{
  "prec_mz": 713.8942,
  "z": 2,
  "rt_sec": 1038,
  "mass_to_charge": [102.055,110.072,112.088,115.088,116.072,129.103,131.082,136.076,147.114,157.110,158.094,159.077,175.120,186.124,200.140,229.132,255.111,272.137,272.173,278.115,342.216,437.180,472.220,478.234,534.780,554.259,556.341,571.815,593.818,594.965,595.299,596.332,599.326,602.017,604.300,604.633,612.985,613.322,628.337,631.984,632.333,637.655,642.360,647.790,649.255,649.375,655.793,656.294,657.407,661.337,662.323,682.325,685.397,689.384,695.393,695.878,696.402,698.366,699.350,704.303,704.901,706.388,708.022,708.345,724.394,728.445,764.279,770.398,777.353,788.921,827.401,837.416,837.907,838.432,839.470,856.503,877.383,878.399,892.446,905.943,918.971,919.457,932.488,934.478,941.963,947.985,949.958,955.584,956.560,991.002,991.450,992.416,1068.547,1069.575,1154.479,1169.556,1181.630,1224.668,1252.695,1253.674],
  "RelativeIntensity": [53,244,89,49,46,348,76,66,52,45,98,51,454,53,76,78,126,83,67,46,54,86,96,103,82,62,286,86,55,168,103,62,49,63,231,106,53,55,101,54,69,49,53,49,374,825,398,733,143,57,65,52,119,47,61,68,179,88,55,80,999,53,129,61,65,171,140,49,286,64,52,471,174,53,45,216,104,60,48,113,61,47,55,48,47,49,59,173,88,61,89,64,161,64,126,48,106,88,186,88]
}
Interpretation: EGERVQAGQLLAR
Est. probability: 0.99
Calculated mass: 1425.7688 Da
Explained intensity: 36%
Cleavages seen: 11 of 12
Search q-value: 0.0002
Protein match: Probable nicotinate-nucleotide pyrophosphorylase [carboxylating] (SAMN02745219_01076, A0A1M6E041)
Peak labels: {"175.120": "y1", "657.407": "y6", "728.445": "y7", "856.503": "y8", "955.584": "y9", "556.341": "y10++", "649.375": "y12++", "472.220": "b4", "699.350": "b6", "827.401": "b8", "478.234": "b9++", "1068.547": "b10", "534.780": "b10++", "1181.630": "b11", "157.110": "y1-H2O", "158.094": "y1-NH3", "229.132": "y2-NH3", "342.216": "y3-NH3", "839.470": "y8-NH3", "554.259": "b5-NH3", "682.325": "b6-NH3", "102.055": "a1", "159.077": "a2", "704.901": "p-H2O++", "112.088": "immonium R-NH3"}

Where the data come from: The biological source of the sample is Desulfofundulus sp. TPOSR. Conditions of this sample: strain: TPOSR (DSM 110707); genome: GCF_011393055.1; material: cells; treatment: lactate (20 mM) as electron donor; time: mid-exponential phase. The protein sample was treated with trypsin for digestion. MS instrument: Orbitrap Exploris 480 | fragmentation: HCD.